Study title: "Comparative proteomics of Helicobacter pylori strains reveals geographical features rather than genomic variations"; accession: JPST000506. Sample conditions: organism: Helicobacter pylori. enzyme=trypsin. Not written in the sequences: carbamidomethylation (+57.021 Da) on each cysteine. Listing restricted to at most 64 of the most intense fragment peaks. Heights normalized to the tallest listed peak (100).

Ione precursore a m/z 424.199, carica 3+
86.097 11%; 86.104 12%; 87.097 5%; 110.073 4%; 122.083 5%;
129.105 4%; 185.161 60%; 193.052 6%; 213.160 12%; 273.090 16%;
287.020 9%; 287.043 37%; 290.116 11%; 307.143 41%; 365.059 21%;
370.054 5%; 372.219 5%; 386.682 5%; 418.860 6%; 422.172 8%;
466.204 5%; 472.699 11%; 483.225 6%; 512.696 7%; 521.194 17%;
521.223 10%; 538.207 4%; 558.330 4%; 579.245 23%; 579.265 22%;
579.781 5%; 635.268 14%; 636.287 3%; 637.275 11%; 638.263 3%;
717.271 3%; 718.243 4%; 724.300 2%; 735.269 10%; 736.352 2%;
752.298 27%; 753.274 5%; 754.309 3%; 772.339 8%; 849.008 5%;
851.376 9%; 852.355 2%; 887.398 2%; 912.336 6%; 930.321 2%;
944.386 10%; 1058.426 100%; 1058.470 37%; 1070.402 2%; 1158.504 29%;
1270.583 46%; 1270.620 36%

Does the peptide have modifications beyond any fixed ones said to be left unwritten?
No, none.

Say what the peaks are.
* 307.143 = y2 +CK
* 422.172 = y3 +D
* 772.339 = y6 +HNV
* 944.386 = y8 +GD
* 472.699 = y8^2+
* 1058.426 = y9 +N
* 579.245 = y10^2+ +V
* 213.160 = b2 +LV
* 290.116 = y2-17
* 185.161 = a2
* 1270.583 = parent
* 466.204 = int DHNV
* 86.097 = imm L/I
* 110.073 = imm H

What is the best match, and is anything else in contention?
{"LVNGDHNVDCK": "almost certain, 99%"}

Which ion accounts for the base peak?
m/z 1058.426 is assigned as y9, that is, the last 9 residues (NGDHNVDCK), charge 1+.

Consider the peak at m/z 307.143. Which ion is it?
The peak at m/z 307.143 comes from y2, that is, the last 2 residues (CK), charge 1+.

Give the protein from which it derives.
Alkylphosphonate utilization protein (HGK51_04255, A0ABD7CCA4, Helicobacter pylori), residues 83 to 93 (shared; other genes: 2).